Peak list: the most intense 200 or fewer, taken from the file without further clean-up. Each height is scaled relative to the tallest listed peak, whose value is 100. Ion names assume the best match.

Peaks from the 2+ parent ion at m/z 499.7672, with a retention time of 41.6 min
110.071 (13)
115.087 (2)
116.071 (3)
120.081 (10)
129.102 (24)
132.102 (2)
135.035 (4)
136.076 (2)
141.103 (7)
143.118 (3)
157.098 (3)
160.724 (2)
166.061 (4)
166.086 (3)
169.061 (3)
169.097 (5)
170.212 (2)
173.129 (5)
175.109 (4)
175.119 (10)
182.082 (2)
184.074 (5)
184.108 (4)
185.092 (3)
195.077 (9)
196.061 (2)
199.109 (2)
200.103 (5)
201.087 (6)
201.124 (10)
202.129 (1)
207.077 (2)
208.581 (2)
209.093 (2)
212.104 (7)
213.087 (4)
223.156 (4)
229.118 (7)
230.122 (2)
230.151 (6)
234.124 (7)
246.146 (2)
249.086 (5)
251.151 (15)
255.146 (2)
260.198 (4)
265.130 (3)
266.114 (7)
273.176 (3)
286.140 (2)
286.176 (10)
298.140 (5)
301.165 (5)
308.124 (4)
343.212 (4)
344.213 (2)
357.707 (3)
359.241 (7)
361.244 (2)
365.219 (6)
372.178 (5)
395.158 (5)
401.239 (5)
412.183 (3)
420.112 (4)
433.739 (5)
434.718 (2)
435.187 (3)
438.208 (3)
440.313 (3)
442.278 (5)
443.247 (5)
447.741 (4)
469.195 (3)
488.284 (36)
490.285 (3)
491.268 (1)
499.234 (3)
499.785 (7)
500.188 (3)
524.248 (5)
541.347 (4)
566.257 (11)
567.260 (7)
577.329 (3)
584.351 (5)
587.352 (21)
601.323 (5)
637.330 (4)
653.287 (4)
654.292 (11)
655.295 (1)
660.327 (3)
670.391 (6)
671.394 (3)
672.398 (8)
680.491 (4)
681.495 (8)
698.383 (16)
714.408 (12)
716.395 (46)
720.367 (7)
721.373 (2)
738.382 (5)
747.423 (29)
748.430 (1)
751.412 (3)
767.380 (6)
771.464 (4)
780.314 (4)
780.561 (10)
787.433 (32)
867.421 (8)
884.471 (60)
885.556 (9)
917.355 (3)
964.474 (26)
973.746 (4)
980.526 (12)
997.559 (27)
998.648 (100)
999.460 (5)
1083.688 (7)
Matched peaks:
- 175.119: y1
- 184.108: a2
- 195.077: b2-NH3
- 212.104: b2
- 255.146: a3
- 265.130: b3-H2O
- 266.114: b3-NH3
- 298.140: PAE internal
- 359.241: y3
- 395.158: b4-NH3
- 412.183: b4
- 433.739: y8-H2O^2
- 488.284: y4
- 587.352: y5
- 698.383: y6-H2O
- 716.395: y6
- 787.433: y7
Call: NPAEVEALR (99%)
Modifications: none
Explained intensity: 23%
Cleavages seen: 6 of 8
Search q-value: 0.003
From protein: Retinoic acid receptor RXR-alpha (RXRA, P19793)
Taxon: Homo sapiens
Measured neutral mass: 997.520 Da
Stretches of unproven order: N1-P2, A7-L8
Apparently also in the isolation window: EPVEVVAPR, charge 2, m/z 498.28; its peaks: y3 343.212, y4 442.278, y5 541.347, y6 670.391

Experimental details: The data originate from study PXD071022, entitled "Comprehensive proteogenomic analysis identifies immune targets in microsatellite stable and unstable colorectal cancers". Biological source: Homo sapiens. Which protease was used? None; the peptides were measured undigested. Source instrument: Orbitrap Ascend.